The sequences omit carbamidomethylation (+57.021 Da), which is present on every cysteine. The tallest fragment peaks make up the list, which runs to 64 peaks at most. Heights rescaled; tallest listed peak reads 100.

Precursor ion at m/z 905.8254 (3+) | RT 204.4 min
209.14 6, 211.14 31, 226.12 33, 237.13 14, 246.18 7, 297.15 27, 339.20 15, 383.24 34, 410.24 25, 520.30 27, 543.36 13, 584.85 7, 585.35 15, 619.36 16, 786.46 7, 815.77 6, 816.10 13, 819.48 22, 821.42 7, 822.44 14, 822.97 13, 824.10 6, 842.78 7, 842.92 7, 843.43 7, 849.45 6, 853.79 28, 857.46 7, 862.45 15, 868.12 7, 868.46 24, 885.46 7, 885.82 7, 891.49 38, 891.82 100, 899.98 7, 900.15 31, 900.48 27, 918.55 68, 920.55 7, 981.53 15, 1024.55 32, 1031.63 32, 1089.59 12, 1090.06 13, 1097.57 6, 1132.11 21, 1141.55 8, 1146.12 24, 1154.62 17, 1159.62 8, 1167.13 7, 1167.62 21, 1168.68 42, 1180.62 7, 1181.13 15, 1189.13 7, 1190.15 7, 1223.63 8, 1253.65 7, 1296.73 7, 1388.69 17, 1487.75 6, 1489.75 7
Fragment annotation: 918.55 [y(8)+], 1168.68 [y(10)+], 383.24 [y(3)+], 1031.63 [y(9)+], 1024.55 [y(18)++], 900.15 [p-NH3+++], 853.79 [y(23)+++], 520.30 [y(4)+], 297.15 [internal PQA], 410.24 [y(7)++], 819.48 [y(7)+], 1132.11 [y(20)++], 1167.62 [y(21)++], 619.36 [y(5)+], 1090.06 [b(20)-NH3++], 1089.59 [b(20)-H2O++], 1141.55 [b(11)-H2O+], 584.85 [y(10)++], 842.92 [b(15)++], 1296.73 [y(11)+], 1167.13 [b(21)++], 246.18 [y(2)+]
Interpretation: (carb)-LPQASKSTSESFIQHIVSLVHHVK, high; alternatively LPQASK(carb)STSESFIQHIVSLVHHVK, very low
Mods: carbamylation on the N-terminus | Formula: C121H195N35O36 | Calculated mass: 2714.4504 Da | Precursor mass error: +1.5 ppm | Intensity explained: 45% | Bond coverage: 13 of 23 | From protein: Bcl-2-associated transcription factor 1 (BCLAF1, Q9NYF8) | Residues: 594-617 | Observed mass: 2714.454 Da | Order not shown by the fragments: P2-Q3, S5-K6, S7-I13, S18-L19, V23-K24

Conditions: Organism of origin: Homo sapiens. Recorded for this sample: strain: LoVo. The enzyme used for digestion was trypsin. The spectra were recorded with HCD fragmentation.